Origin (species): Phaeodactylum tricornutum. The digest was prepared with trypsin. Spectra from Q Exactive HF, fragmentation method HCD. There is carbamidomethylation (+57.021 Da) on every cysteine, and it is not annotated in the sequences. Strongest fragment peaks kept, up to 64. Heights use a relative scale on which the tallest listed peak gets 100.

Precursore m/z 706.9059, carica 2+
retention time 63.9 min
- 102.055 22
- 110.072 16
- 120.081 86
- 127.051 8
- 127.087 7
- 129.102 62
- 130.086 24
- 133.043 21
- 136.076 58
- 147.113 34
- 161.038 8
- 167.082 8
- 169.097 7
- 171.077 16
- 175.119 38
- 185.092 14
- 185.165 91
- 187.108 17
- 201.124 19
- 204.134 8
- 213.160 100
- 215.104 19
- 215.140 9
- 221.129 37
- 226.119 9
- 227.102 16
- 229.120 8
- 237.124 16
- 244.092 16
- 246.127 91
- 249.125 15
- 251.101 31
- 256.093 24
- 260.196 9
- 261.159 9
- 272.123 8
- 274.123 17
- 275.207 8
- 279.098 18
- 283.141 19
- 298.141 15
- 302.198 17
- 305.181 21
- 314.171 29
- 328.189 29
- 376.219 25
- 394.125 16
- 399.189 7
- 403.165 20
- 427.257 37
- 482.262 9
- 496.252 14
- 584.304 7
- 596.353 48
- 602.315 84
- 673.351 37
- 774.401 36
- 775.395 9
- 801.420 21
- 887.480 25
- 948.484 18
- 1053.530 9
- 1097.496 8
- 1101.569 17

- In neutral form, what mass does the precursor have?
  Applying (m/z − 1.00728) × 2 yields 1411.797 Da.

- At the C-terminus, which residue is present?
  K, lysine.

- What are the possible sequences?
  - VLVDVLTAPEATGK	99%

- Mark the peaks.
  Imm-E (102.055), y1-H2O (129.102), y1-NH3 (130.086), y1 (147.113), a2 (185.165), y2-NH3 (187.108), y2 (204.134), b2 (213.160), int. APE (298.141), y3 (305.181), int. VDV (314.171), int. LVD (328.189), y4 (376.219), int. TAPE (399.189), b4 (427.257), y6-H2O (584.304), y6 (602.315), y7 (673.351), y8 (774.401), y9 (887.480), y11 (1101.569)